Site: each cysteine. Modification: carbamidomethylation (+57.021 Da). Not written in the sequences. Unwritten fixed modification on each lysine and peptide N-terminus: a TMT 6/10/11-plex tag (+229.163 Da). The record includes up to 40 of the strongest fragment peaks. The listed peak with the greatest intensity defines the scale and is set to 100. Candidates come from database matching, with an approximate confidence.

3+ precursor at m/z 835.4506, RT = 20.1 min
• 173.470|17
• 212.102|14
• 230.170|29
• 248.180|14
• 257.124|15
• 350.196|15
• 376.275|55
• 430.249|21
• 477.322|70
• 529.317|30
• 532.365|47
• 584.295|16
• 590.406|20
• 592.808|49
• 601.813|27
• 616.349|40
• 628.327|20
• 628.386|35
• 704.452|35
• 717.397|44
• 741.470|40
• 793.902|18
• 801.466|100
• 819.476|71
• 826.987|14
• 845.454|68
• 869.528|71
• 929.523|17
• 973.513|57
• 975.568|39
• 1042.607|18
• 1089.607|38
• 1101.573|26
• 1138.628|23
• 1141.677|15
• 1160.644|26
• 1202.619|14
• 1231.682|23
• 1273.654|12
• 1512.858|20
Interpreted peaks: 376.275 y1 +K, 477.322 y2 +T, 590.406 y3 +L, 704.452 y4 +N, 819.476 y5 +D, 975.568 y7 +GV, 1089.607 y8 +N, 1160.644 y9 +A, 1231.682 y10 +A, 616.349 b4, 717.397 b5 +T, 845.454 b6 +Q, 973.513 b7 +Q, 1101.573 b8 +Q, 1202.619 b9 +T, 1273.654 b10 +A, 801.466 y5-H2O, 257.124 internal QQ, 230.170 intact tag
Peptide candidates:
1. LDSATQQQTAAANGVDNLTK, probability 0.99
Calculated monoisotopic mass: 2503.3284 Da
Precursor mass error: +0.6 ppm
Matched intensity: 59%
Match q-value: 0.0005
From protein: Uncharacterized protein (CTHT_0001800, G0RZ59)
Protein positions: 389-408
Species: Chaetomium thermophilum
Precursor neutral mass: 2503.330 Da
Order taken from the database: L1-A4, G14-V15

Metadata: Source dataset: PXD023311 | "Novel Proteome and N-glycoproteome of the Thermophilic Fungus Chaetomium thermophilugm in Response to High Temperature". Origin (species): Thermochaetoides thermophila. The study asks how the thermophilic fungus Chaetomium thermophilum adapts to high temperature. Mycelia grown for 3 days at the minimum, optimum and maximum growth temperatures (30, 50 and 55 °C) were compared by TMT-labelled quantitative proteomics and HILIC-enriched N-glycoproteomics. The sample: strain: CGMCC 3.17990; material: mycelium; medium: CCM medium; time: 3 days growth; temperature: 30, 50 and 55 °C mixed in one TMT set; fraction: 16. Enzyme used for proteolysis: trypsin. The measurements used Q Exactive Plus as the mass spectrometer and HCD for fragmentation.